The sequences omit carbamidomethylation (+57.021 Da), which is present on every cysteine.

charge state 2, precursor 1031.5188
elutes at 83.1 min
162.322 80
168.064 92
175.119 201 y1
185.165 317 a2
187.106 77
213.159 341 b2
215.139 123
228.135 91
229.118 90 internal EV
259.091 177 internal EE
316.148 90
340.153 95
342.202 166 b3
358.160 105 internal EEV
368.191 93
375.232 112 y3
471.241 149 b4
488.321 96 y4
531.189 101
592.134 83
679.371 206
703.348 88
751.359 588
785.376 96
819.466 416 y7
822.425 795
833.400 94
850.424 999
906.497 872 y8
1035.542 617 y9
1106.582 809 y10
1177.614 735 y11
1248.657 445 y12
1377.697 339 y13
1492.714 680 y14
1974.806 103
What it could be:
1. VLEEVDEAAAESPSFLSLR	99%
PTMs: none
Error: -1.7 ppm
Explained intensity: 63%
Backbone bonds with an ion: 14 of 18
Protein's organism: Homo sapiens

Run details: Sampled organism(s): Homo sapiens. Sample conditions: clinical group: rheumatoid arthritis; material: CD14+ monocytes; treatment: tocilizumab; time: 4 months; method: LC-MS/MS Q Exactive. Fragmentation technique: HCD.